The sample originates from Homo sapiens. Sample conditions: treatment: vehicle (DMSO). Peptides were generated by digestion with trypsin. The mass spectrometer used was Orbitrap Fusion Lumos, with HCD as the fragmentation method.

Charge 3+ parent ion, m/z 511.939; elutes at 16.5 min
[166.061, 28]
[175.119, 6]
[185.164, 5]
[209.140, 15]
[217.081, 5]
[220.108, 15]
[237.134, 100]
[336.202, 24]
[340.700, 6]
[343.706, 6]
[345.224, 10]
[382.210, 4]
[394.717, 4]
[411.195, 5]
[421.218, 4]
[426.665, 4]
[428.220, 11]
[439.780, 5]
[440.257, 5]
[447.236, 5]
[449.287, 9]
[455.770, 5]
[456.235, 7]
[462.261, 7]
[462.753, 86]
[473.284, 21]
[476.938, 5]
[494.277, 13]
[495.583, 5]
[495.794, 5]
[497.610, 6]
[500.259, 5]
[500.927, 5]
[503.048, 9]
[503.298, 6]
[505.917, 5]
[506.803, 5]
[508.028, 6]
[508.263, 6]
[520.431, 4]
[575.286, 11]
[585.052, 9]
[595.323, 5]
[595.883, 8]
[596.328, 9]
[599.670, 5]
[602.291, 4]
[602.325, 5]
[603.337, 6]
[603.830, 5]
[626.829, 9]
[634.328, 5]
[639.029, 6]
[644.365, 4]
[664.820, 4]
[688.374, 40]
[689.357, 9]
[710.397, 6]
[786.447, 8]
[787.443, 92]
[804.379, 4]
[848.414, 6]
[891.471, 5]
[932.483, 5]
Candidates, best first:
* LK(+114.04)FLNDSEQVAR, probability 0.90
PTMs: a diglycine remnant of ubiquitin on K2
Molecular formula: C66H108N20O22
Matched intensity: 9%
Protein: Transmembrane and ubiquitin-like domain-containing protein 1 (TMUB1, Q9BVT8)
Position in protein: 107-118
Protein's organism: Homo sapiens
Precursor neutral mass: 1532.795 Da
Order not shown by the fragments: L1-F3, L4-N5, V10-A11
Assignments: {"175.119": "y1", "345.224": "y3", "473.284": "y4", "503.298": "b3", "602.325": "y5", "689.357": "y6", "804.379": "y7", "932.483": "b7"}